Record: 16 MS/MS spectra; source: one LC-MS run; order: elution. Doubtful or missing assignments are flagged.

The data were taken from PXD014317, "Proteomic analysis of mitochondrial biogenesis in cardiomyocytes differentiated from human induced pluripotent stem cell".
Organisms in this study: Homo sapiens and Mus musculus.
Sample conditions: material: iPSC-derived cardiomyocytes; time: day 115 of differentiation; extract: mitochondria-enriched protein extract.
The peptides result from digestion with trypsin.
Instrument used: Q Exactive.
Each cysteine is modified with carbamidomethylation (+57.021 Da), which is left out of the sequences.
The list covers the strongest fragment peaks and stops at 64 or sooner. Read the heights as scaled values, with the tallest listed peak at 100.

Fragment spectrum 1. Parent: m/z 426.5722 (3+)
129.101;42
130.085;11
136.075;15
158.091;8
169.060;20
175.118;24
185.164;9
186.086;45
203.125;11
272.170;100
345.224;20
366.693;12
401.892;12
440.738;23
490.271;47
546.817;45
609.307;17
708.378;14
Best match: ANLGVFSVFAPR
Confidence: 90%
Also possible: none
Modifications: none
Theoretical neutral mass: 1276.6928 Da
Matched intensity: 51%
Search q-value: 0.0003
Protein's organism: Homo sapiens
Marked peaks: 158.091: a2+, 169.060: b2-NH3+, 175.118: y1+, 186.086: b2+, 272.170: y2+, 490.271: y4+

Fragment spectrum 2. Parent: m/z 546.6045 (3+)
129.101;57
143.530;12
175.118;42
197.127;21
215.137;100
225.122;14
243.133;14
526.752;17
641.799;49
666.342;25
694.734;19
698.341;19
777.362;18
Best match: ELITEKM[+15.9949]EETKDR
Confidence: 90%
Also possible: none
Modifications: oxidation on M7
Theoretical neutral mass: 1636.7978 Da
Matched intensity: 73%
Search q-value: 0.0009
Marked peaks: 175.118: y1+, 215.137: a2+, 225.122: b2-H2O+, 243.133: b2+, 526.752: y8++, 641.799: y10++, 666.342: y11-CH4SO++, 698.341: y11++, 777.362: y6+

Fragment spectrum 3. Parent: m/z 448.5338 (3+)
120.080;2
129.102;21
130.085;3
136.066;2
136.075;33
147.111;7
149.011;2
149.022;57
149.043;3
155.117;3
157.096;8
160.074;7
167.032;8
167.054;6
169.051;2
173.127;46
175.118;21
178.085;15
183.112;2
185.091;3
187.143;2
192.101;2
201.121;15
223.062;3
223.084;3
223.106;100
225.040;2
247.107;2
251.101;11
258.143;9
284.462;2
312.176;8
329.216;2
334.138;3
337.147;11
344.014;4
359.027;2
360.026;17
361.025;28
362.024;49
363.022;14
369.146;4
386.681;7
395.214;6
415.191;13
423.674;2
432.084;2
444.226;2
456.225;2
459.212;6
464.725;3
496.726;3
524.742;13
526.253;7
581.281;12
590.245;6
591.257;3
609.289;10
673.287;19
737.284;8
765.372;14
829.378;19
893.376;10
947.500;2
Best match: SYTVGVM[+15.9949]MM[+15.9949]HR
Confidence: 90%
Also possible: SYTVGVMM[+15.9949]M[+15.9949]HR, 5%
Same sequence; the site is what is uncertain.
Modifications: oxidation on M7 and oxidation on M9
Theoretical neutral mass: 1342.5832 Da
Matched intensity: 40%
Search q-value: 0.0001
Protein's organism: Homo sapiens
Marked peaks (best match): 136.075: imm(Y), 175.118: y1+, 223.106: a2+, 251.101: b2+, 258.143: int TVG, 312.176: y2+, 334.138: b3-H2O+, 337.147: y5-CH4SO++, 369.146: y5++, 395.214: y3-CH4SO+, 459.212: y3+, 464.725: y8-CH4SO++, 496.726: y8++, 526.253: y4-CH4SO+, 590.245: y4+, 673.287: y5-CH4SO+, 737.284: y5+, 829.378: y7-CH4SO+, 893.376: y7+

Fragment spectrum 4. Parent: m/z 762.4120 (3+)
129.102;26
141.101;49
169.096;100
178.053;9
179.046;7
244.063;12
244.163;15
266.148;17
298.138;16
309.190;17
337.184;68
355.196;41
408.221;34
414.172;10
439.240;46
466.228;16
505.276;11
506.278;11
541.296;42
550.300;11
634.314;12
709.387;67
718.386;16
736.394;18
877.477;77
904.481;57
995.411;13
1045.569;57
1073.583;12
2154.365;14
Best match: EAAKPAPAPAPAPAPAPAPAPEAPK
Confidence: 90%
Also possible: none
Modifications: none
Theoretical neutral mass: 2284.2216 Da
Matched intensity: 87%
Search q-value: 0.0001
Protein's organism: Homo sapiens
Marked peaks: 129.102: y1-H2O+, 141.101: int PA-CO, 169.096: int PA, 244.163: y2+, 266.148: int PAP, 298.138: int APE, 337.184: int PAPA, 355.196: y7++, 408.221: b9-H2O++, 439.240: y9++, 466.228: int PAPEA, 505.276: int PAPAPA, 541.296: y5+, 550.300: b6-H2O+, 709.387: y7+, 718.386: b8-H2O+, 736.394: b8+, 877.477: y9+, 904.481: b10+, 1045.569: y11+

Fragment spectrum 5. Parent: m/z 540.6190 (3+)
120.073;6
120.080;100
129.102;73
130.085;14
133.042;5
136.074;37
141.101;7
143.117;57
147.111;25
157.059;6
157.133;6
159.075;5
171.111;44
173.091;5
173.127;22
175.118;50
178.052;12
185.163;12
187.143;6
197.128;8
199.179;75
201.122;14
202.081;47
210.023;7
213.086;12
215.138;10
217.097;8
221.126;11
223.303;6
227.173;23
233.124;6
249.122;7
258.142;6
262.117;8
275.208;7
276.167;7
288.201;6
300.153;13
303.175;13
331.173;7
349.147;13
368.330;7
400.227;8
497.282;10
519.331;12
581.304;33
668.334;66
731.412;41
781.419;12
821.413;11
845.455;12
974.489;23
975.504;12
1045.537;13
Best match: ILSNFAENPDMLKK
Confidence: 99%
Also possible: none
Modifications: none
Theoretical neutral mass: 1618.8389 Da
Matched intensity: 39%
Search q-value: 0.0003
Marked peaks: 120.080: imm(F), 129.102: y1-H2O+, 130.085: y1-NH3+, 147.111: y1+, 199.179: a2+, 227.173: b2+, 275.208: y2+, 519.331: y4+, 731.412: y6+, 845.455: y7+, 974.489: y8+, 1045.537: y9+

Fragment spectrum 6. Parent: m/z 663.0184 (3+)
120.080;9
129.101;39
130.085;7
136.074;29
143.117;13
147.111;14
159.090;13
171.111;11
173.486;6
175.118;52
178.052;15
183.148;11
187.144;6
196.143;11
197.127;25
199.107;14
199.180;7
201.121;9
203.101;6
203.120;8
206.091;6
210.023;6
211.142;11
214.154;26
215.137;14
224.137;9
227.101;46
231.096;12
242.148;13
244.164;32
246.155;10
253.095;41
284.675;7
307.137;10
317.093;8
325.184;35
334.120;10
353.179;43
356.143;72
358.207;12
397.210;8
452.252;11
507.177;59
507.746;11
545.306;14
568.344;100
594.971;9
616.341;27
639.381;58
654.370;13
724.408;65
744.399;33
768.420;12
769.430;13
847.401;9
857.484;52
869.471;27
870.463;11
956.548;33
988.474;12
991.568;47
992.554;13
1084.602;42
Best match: VAPEEHPMLLTEAPLNPK at M+1
Confidence: 90%
Also possible: none
Modifications: none
Theoretical neutral mass: 1985.0292 Da
Matched intensity: 33%
Marked peaks: 129.101: y1-H2O+, 130.085: y1-NH3+, 143.117: a2+, 147.111: y1+, 171.111: b2+, 244.164: y2+, 284.675: y5++, 325.184: int PLN, 356.143: int PEE, 358.207: y3+, 397.210: b4+, 568.344: y5+, 639.381: y6+, 768.420: y7+, 769.430: y7+ 13C, 869.471: y8+

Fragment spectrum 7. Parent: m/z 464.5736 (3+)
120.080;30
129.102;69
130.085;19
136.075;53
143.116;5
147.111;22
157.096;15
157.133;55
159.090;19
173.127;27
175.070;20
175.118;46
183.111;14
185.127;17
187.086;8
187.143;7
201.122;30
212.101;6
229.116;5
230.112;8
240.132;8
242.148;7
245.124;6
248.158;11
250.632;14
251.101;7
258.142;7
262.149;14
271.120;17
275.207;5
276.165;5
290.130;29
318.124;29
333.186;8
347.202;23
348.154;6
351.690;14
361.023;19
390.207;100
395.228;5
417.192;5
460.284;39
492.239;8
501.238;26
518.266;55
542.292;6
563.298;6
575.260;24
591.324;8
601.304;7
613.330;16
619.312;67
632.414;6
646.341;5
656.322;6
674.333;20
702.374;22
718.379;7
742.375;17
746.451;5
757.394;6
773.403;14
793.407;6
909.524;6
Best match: MWVTGVVTQGASR
Confidence: 99%
Also possible: none
Modifications: none
Theoretical neutral mass: 1390.7027 Da
Matched intensity: 57%
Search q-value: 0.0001
Protein's organism: Homo sapiens
Marked peaks: 129.102: int GV-CO, 157.096: int GV, 159.090: imm(W), 173.127: int VT-CO, 175.118: y1+, 183.111: int VT-H2O, 201.122: int VT, 212.101: int TQ-H2O, 230.112: int TQ, 240.132: int VTG-H2O, 245.124: y2-NH3+, 250.632: y5-H2O++, 258.142: int VTG, 262.149: y2+, 290.130: a2+, 318.124: b2+, 333.186: y3+, 390.207: y4+, 417.192: b3+, 501.238: y5-NH3+, 518.266: y5+, 575.260: b5+, 601.304: y6-H2O+, 619.312: y6+, 656.322: b6-H2O+, 674.333: b6+, 718.379: y7+, 773.403: b7+

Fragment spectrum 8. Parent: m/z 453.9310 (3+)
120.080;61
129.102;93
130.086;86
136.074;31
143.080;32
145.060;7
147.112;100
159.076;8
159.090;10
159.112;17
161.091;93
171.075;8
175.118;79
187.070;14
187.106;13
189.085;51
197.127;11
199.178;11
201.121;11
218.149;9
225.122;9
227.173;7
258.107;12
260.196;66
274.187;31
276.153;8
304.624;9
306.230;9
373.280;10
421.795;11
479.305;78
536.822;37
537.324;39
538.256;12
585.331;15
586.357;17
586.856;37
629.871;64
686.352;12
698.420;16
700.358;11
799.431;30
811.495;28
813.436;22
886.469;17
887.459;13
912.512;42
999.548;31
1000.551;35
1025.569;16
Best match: TSVDDRLSILLK
Confidence: 99%
Also possible: none
Modifications: none
Theoretical neutral mass: 1358.7769 Da
Matched intensity: 55%
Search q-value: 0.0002
Marked peaks: 129.102: y1-H2O+, 130.086: y1-NH3+, 147.112: y1+, 159.112: int SV-CO, 161.091: a2+, 171.075: b2-H2O+, 187.106: int SV, 189.085: b2+, 199.178: int IL-CO, 201.121: int LS, 227.173: int IL, 260.196: y2+, 373.280: y3+, 421.795: y7++, 479.305: y8++, 536.822: y9++, 537.324: y9++ 13C, 586.357: y10++, 629.871: y11++

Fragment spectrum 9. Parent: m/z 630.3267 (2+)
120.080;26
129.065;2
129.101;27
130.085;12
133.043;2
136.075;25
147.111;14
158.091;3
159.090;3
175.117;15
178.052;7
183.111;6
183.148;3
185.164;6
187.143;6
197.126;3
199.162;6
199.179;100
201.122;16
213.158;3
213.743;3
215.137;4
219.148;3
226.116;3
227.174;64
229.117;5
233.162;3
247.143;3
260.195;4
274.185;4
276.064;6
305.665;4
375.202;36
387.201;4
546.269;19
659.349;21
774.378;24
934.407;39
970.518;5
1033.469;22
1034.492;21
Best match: LLVCDLGNPMK
Confidence: 99%
Also possible: none
Modifications: only the fixed ones
Theoretical neutral mass: 1258.6414 Da
Matched intensity: 71%
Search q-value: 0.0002
Protein's organism: Homo sapiens
Marked peaks: 129.101: y1-H2O+, 130.085: y1-NH3+, 133.043: imm(C(cam)), 147.111: y1+, 185.164: int LV-CO, 199.179: a2+, 201.122: int DL-CO, 213.158: int LV, 227.174: b2+, 229.117: int DL, 276.064: int CD, 375.202: y3+, 546.269: y5+, 659.349: y6+, 774.378: y7+, 934.407: y8+, 1033.469: y9+

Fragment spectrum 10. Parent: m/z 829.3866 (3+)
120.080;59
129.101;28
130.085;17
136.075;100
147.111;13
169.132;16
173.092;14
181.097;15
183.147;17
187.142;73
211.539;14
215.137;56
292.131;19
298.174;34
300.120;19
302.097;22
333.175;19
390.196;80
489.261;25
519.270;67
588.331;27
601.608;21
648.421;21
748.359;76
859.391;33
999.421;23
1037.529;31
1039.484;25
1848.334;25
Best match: TLTISQCSLADDAAYQCVVGGEK
Confidence: 90%
Also possible: none
Modifications: only the fixed ones
Theoretical neutral mass: 2485.1465 Da
Matched intensity: 63%
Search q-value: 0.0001
Marked peaks: 129.101: y1-H2O+, 130.085: y1-NH3+, 136.075: imm(Y), 147.111: y1+, 187.142: a2+, 215.137: b2+, 298.174: b3-H2O+, 302.097: int ADD, 333.175: y3+, 390.196: y4+, 489.261: y5+, 588.331: y6+, 748.359: y7+, 859.391: y8-NH3+, 1039.484: y9+

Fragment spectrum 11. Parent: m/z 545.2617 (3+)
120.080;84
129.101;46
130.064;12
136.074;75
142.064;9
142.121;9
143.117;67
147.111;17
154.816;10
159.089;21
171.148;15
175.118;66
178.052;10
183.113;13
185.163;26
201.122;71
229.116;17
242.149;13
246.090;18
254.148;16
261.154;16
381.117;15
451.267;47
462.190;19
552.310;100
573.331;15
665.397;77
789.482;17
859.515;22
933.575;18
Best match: YCGLCDSIITIYR
Confidence: 90%
Also possible: none
Modifications: only the fixed ones
Theoretical neutral mass: 1632.7640 Da
Matched intensity: 40%
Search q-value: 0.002
Protein's organism: Homo sapiens
Marked peaks: 136.074: imm(Y), 175.118: y1+, 381.117: b3+, 451.267: y3+, 552.310: y4+, 665.397: y5+

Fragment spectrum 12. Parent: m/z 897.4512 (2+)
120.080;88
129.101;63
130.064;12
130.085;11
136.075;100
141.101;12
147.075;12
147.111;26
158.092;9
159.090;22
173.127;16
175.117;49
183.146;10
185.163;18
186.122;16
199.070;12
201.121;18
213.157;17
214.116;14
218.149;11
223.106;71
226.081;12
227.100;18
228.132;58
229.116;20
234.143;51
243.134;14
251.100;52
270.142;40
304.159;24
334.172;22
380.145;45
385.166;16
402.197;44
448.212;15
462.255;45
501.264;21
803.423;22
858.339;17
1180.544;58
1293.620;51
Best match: SSLNVLDDNQFVDISK
Confidence: 90%
Also possible: none
Modifications: none
Theoretical neutral mass: 1792.8843 Da
Matched intensity: 42%
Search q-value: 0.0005
Protein's organism: Homo sapiens
Marked peaks: 120.080: imm(F), 129.101: y1-H2O+, 130.085: y1-NH3+, 147.075: a2+, 147.111: y1+, 234.143: y2+, 270.142: b3-H2O+, 385.166: b4-NH3+, 402.197: b4+, 462.255: y4+, 501.264: b5+, 1180.544: y10+, 1293.620: y11+

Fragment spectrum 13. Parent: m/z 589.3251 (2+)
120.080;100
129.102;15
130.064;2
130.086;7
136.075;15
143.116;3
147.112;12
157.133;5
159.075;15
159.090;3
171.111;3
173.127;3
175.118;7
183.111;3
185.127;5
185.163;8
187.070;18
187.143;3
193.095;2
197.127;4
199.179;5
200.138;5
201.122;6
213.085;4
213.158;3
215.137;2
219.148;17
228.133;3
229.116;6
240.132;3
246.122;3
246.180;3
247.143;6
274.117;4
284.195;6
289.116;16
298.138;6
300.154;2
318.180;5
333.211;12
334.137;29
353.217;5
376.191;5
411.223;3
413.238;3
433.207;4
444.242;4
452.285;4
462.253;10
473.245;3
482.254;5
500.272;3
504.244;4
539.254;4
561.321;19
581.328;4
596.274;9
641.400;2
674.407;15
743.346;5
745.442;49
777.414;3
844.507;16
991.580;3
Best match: IGFDAIMRVR
Confidence: 98%
Also possible: none
Modifications: none
Theoretical neutral mass: 1176.6437 Da
Matched intensity: 43%
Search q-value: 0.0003
Marked peaks: 120.080: imm(F), 143.116: a2+, 171.111: b2+, 175.118: y1+, 300.154: int DAI, 318.180: b3+, 334.137: int FDA, 433.207: b4+, 504.244: b5+, 561.321: y4+, 674.407: y5+, 745.442: y6+

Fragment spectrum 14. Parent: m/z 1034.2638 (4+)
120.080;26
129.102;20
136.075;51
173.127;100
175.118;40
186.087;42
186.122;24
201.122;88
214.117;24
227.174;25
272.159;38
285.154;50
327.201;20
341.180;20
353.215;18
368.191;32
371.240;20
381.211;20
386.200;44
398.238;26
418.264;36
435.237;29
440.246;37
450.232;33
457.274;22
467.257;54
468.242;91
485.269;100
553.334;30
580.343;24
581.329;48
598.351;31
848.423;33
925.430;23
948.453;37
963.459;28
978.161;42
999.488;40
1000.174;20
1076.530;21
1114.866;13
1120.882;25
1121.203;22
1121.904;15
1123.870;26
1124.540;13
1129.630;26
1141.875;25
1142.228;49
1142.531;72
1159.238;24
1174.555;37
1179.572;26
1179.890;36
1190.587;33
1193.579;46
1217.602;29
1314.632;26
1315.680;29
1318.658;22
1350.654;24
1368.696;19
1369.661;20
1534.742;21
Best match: SLANVILGGYGTTSTAGGKPMEISGTHTEINLDNAIDM[+15.9949]IR
Confidence: 45%
Also possible: SLANVILGGYGTTSTAGGKPMEISGTHTEINLDNAVEM[+15.9949]IR, 40%
More than one sequence is compatible with the scan.
Marked peaks (best match): 136.075: imm(Y), 173.127: a2+, 175.118: y1+, 186.087: int AN, 186.122: int GK, 201.122: b2+, 214.117: int NV, 227.174: int IL, 272.159: b3+, 285.154: int ANV, 327.201: int NVI, 368.191: b4-H2O+, 371.240: y3-CH4SO+, 386.200: b4+, 398.238: int LANV, 435.237: y3+, 457.274: a5+, 467.257: b5-H2O+, 468.242: b5-NH3+, 485.269: b5+, 580.343: b6-H2O+, 581.329: b6-NH3+, 598.351: b6+, 848.423: y7+, 963.459: y8+, 1076.530: y9+, 1141.875: y33+++, 1179.572: y34+++, 1190.587: y10+, 1193.579: y21++, 1314.632: y24++, 1368.696: y12-CH4SO+

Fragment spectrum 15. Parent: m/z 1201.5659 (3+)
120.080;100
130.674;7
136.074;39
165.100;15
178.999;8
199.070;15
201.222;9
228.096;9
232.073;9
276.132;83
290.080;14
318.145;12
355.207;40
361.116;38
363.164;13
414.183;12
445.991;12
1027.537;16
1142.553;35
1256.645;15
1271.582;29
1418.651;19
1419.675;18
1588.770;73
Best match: FQSSAVM[+15.9949]ALQEACEAYLVGLFEDTNLCAIHAK
Confidence: 55%
Also possible: FQSSAVMALQEACESYLVGLFEDTNLCAIHAK, 35%
More than one sequence is compatible with the scan.
Marked peaks (best match): 120.080: imm(F), 136.074: imm(Y), 232.073: int AC, 276.132: b2+, 290.080: int CE, 318.145: int AVM[+15.9949], 355.207: y3+, 361.116: int EAC, 363.164: b3+, 1027.537: y9+, 1142.553: y10+, 1418.651: y12+, 1588.770: y14+

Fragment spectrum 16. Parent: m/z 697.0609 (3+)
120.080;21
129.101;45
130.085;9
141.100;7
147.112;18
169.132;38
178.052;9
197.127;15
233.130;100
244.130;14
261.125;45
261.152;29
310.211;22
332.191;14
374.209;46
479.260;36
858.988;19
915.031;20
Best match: M[+15.9949]LLVDELRDAVLLLFANK
Confidence: 90%
Also possible: none
Modifications: oxidation on M1
Theoretical neutral mass: 2088.1653 Da
Matched intensity: 86%
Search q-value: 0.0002
Protein's organism: Homo sapiens
Marked peaks: 120.080: imm(F), 129.101: y1-H2O+, 130.085: y1-NH3+, 147.112: y1+, 197.127: b2-CH4SO+, 233.130: a2+, 244.130: y2-NH3+, 261.125: b2+, 261.152: y2+, 310.211: b3-CH4SO+, 332.191: y3+, 374.209: b3+, 479.260: y4+, 915.031: y16++